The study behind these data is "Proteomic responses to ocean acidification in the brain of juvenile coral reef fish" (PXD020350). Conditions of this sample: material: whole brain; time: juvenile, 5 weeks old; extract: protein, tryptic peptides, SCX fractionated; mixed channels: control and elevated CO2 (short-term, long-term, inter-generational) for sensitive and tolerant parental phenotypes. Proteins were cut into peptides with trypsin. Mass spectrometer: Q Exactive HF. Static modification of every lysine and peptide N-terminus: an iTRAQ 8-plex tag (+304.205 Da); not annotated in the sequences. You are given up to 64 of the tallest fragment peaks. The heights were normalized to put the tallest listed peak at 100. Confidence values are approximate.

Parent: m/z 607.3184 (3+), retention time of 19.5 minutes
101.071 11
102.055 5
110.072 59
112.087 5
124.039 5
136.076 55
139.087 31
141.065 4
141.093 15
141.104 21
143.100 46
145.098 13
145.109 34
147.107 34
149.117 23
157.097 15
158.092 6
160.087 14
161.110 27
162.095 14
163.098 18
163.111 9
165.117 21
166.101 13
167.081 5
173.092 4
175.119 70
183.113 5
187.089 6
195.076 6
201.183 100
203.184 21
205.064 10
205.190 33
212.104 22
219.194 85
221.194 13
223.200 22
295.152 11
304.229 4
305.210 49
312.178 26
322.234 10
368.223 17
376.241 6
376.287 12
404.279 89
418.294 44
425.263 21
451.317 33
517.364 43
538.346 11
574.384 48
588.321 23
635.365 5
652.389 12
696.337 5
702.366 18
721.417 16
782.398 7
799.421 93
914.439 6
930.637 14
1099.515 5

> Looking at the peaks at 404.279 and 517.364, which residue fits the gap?
The separation is 113.085, consistent with leucine or isoleucine (L/I) at residue mass 113.084.

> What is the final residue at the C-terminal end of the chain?
R = arginine.

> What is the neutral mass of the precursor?
(m/z − 1.00728) × 3 = 1818.933 Da.

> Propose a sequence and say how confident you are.
VLGM(+15.99)ANDPNYLHR, firm, 99%

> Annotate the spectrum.
immonium H: 110.072
immonium R-NH3: 112.087
immonium Y: 136.076
y1-NH3+: 158.092
y1+: 175.119
y2-NH3+: 295.152
cleaved tag: 305.210
y2+: 312.178
a1+: 376.287
b1+: 404.279
y3+: 425.263
b2+: 517.364
b3+: 574.384
y4+: 588.321
y5+: 702.366
b4+: 721.417
y6-NH3+: 782.398
y6+: 799.421
y7+: 914.439
y9+: 1099.515

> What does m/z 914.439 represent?
The ion y7+ gives the peak at m/z 914.439; it corresponds to the last 7 residues (DPNYLHR), charge 1+.

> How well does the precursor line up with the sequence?
The calculated value is m/z 607.3191, and the resulting error is -1.1 ppm.

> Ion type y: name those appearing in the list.
y1, y2, y3, y4, y5, y6, y7 and y9.